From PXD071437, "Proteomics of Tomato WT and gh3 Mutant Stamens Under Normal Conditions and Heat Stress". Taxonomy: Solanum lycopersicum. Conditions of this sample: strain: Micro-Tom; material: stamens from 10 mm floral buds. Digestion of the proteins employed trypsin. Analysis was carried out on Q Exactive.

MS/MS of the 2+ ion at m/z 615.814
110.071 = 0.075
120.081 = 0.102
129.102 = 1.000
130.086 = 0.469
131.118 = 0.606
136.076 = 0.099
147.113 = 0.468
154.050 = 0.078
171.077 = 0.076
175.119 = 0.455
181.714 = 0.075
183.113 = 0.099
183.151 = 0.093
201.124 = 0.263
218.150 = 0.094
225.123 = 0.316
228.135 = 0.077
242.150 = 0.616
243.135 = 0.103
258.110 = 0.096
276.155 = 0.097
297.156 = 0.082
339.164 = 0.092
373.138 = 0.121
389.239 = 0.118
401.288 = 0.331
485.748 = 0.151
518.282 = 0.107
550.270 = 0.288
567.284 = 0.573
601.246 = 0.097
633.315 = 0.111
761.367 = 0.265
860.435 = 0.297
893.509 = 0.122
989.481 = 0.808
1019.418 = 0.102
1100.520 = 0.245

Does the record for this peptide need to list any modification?
No modifications to list.

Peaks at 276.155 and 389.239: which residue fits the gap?
Observed difference: 113.084. Matching residue: leucine or isoleucine (L/I). Residue mass: 113.084.

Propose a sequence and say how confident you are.
LQEVQDELEK
Probability: 99%
Could also be: nothing close

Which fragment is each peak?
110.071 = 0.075 [?]
120.081 = 0.102 [?]
129.102 = 1.000 [y_1-H2O]
130.086 = 0.469 [y_1-NH3]
131.118 = 0.606 [?]
136.076 = 0.099 [?]
147.113 = 0.468 [y_1]
154.050 = 0.078 [?]
171.077 = 0.076 [?]
175.119 = 0.455 [?]
181.714 = 0.075 [?]
183.113 = 0.099 [?]
183.151 = 0.093 [?]
201.124 = 0.263 [?]
218.150 = 0.094 [?]
225.123 = 0.316 [b_2-NH3]
228.135 = 0.077 [internal VQ]
242.150 = 0.616 [b_2]
243.135 = 0.103 [internal EL]
258.110 = 0.096 [internal QE]
276.155 = 0.097 [y_2]
297.156 = 0.082 [?]
339.164 = 0.092 [?]
373.138 = 0.121 [internal QDE]
389.239 = 0.118 [y_3]
401.288 = 0.331 [?]
485.748 = 0.151 [?]
518.282 = 0.107 [y_4]
550.270 = 0.288 [y_9-H2O^2+]
567.284 = 0.573 [?]
601.246 = 0.097 [?]
633.315 = 0.111 [y_5]
761.367 = 0.265 [y_6]
860.435 = 0.297 [y_7]
893.509 = 0.122 [?]
989.481 = 0.808 [y_8]
1019.418 = 0.102 [?]
1100.520 = 0.245 [y_9-NH3]

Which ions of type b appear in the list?
b2.